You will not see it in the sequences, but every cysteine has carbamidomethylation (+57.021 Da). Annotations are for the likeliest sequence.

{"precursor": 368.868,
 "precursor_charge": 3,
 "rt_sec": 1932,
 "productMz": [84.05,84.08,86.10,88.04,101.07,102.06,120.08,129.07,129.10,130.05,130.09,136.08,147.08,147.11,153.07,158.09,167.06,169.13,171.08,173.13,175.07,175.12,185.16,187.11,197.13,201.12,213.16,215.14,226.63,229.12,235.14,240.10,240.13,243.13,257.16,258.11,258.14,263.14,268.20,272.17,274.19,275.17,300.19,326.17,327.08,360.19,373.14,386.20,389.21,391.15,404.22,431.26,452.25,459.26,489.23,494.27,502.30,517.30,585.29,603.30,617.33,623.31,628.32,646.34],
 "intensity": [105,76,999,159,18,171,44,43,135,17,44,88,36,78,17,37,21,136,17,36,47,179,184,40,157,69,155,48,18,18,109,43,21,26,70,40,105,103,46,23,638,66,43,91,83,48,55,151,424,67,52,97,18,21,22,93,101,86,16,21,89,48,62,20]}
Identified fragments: 175.12 y1 | 274.19 y2 | 389.21 y3 | 502.30 y4 | 617.33 y5 | 213.16 b2 | 300.19 b3 | 603.30 b6 | 158.09 y1-NH3 | 257.16 y2-NH3 | 585.29 b6-H2O | 185.16 a2 | 147.08 SS-CO internal | 173.13 LS-CO internal | 175.07 SS internal | 201.12 LS internal | 229.12 DI internal | 391.15 SSTD internal | 86.10 imm(L/I) | 88.04 imm(D)
Possible sequences:
1. VLSSTDIDVR: very strong
Modifications: none
Formula: C46H81N13O18
Backbone bonds with an ion: 7 of 9
Protein: Coatomer subunit beta (SMACR_07343, A0A8S8ZH61)
Position in protein: 325-334
Species: Sordaria macrospora

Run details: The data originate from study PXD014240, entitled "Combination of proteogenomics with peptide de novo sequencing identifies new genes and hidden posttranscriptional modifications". The origin of the sample is Sordaria macrospora. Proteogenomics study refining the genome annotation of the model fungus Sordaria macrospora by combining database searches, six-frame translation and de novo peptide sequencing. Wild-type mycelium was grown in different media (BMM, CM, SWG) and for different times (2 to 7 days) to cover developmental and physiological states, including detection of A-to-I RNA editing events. Recorded for this sample: strain: R19027 (wild type); genotype: wild type; genome: PRJNA391581; material: mycelium; time: 7 days; medium: BMM liquid medium; method: trypsin digestion, pH 8. The peptides result from digestion with trypsin.